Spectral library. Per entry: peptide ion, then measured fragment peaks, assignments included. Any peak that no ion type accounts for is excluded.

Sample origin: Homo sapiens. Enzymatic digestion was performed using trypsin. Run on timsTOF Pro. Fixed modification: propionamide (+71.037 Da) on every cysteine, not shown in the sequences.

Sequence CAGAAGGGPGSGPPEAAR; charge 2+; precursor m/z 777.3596
303.113 : 3 = b3
445.186 : 3 = b5
543.287 : 2 = y5
616.249 : 5 = b8
640.342 : 5 = y6
697.361 : 7 = y7
784.398 : 5 = y8
938.468 : 8 = y10
995.477 : 6 = y11
1052.507 : 6 = y12
1109.528 : 16 = y13
1180.569 : 13 = y14
1308.638 : 5 = y16
1553.702 : 100 = p
Reliability: 0.99

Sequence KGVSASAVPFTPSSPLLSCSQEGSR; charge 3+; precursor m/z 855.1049
319.174 : 6 = y3
448.214 : 5 = y4
523.287 : 10 = b11++
576.279 : 10 = y5
663.305 : 15 = y6
700.399 : 95 = b8
797.458 : 8 = b9
810.387 : 6 = y15++
837.349 : 23 = y7
924.382 : 49 = y8
944.518 : 21 = b10
1027.550 : 6 = b11-H2O
1037.463 : 28 = y9
1045.562 : 74 = b11
1150.554 : 6 = y10
1229.596 : 6 = y11-H2O
1247.603 : 100 = y11
1298.672 : 10 = b14-H2O
1316.678 : 23 = b14
1334.640 : 14 = y12
1395.730 : 8 = b15-H2O
1421.664 : 9 = y13
1500.697 : 9 = y14-H2O
1508.807 : 7 = b16-H2O
1518.721 : 91 = y14
1639.904 : 9 = b17
1863.882 : 24 = y17
Reliability: 0.99